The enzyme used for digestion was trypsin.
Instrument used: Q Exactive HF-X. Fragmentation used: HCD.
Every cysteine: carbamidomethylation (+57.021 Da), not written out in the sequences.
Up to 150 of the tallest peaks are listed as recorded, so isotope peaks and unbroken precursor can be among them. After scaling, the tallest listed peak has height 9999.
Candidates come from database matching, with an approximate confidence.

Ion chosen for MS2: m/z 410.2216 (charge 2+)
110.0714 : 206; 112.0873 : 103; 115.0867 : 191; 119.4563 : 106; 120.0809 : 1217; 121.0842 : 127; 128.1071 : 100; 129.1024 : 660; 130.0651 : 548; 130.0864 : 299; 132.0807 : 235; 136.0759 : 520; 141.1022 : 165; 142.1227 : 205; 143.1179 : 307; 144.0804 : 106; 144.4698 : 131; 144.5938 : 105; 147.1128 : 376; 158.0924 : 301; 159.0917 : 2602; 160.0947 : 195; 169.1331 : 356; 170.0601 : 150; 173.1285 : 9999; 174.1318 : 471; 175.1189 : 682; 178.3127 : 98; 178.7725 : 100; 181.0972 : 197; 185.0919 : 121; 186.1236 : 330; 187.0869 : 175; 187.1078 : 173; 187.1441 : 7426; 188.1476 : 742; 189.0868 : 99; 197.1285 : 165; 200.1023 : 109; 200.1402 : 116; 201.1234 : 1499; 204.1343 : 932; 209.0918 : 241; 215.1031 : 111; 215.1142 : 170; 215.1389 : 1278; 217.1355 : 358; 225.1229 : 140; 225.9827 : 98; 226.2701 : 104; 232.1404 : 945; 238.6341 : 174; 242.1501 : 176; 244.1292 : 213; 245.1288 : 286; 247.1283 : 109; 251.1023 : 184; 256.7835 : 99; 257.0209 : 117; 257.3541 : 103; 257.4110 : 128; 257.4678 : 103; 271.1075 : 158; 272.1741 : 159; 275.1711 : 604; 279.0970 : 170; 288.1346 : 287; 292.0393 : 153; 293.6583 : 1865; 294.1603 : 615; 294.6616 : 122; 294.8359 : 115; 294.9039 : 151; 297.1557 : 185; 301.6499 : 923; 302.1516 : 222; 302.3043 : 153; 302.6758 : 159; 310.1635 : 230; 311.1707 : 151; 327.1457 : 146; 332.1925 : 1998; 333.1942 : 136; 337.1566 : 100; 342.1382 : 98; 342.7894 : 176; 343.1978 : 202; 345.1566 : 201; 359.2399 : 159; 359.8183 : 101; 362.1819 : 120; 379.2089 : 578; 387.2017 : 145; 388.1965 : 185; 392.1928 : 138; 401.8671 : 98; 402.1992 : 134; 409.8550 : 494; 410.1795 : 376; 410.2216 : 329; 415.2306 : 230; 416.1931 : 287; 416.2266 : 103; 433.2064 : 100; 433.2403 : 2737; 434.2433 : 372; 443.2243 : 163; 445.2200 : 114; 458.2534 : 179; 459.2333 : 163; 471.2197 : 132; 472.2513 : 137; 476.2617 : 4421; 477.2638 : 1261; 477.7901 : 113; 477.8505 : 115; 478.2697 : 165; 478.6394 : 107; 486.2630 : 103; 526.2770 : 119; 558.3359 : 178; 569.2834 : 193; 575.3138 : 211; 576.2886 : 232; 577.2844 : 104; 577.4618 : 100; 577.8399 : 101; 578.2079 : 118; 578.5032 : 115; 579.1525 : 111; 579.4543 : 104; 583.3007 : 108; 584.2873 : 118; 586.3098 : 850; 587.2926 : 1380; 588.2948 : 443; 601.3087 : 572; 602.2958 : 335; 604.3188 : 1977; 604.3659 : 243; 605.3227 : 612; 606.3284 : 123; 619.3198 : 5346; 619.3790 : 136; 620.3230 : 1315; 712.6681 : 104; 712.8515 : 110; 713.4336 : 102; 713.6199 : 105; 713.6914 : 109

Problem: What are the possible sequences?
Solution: SLWTGAGK [99%]

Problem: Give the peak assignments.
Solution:
* 147.1128 = y1
* 204.1343 = y2
* 275.1711 = y3
* 332.1925 = y4
* 433.2403 = y5
* 619.3198 = y6
* 310.1635 = y6(2+)
* 201.1234 = b2
* 387.2017 = b3
* 129.1024 = y1-H2O
* 130.0864 = y1-NH3
* 186.1236 = y2-H2O
* 187.1078 = y2-NH3
* 415.2306 = y5-H2O
* 601.3087 = y6-H2O
* 602.2958 = y6-NH3
* 301.6499 = y6-NH3(2+)
* 173.1285 = a2
* 410.2216 = precursor(2+)
* 288.1346 = internal WT
* 327.1457 = internal WTG-H2O
* 345.1566 = internal WTG
* 416.1931 = internal WTGA
* 159.0917 = immonium W
* 160.0947 = immonium W iso1
* 174.1318 = a2 iso1
* 302.1516 = y6-NH3(2+) iso1
* 333.1942 = y4 iso1
* 434.2433 = y5 iso1
* 620.3230 = y6 iso1